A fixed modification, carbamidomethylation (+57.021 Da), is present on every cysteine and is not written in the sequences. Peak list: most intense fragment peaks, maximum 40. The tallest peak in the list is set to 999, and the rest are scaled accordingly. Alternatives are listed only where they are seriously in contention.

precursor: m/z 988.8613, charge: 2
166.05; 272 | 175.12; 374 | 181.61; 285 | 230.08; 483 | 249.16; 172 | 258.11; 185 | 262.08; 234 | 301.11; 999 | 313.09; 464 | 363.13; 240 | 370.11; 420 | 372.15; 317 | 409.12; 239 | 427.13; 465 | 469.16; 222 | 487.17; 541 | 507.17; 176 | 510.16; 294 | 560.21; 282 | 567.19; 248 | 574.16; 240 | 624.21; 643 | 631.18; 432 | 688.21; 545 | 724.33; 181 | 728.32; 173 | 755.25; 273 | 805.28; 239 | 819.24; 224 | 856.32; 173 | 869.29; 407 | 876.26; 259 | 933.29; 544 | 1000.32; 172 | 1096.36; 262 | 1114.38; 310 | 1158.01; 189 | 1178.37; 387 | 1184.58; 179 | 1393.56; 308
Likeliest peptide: NDAADLGAAGGMGGMGGM[+15.9949]GGMM[+31.9898] [0.85]
PTMs: oxidation on M18 and dioxidation on M22; Elemental formula: C73H121N23O31S5; Error: -6.2 ppm; Bond coverage: 15 of 21; Residues whose order the peaks leave open: N1-D2, L6-A8, G10-M12, M21-M22
Assignments: 230.08 b2; 258.11 internal-DAA; 262.08 internal-GGM[+15.9949]; 301.11 b3; 313.09 y2; 370.11 y3; 372.15 b4; 409.12 y4-18; 427.13 y4; 469.16 b5-18; 487.17 b5; 510.16 y5-64; 567.19 y6-64; 574.16 y5; 624.21 y7-64; 631.18 y6; 688.21 y7; 728.32 b8; 755.25 y8-64; 819.24 y8; 869.29 y10-64; 876.26 y9; 933.29 y10; 1000.32 y11-64; 1114.38 y13-64; 1178.37 y13

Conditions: Digest: trypsin. MS instrument: Orbitrap Fusion Lumos | fragmentation: HCD.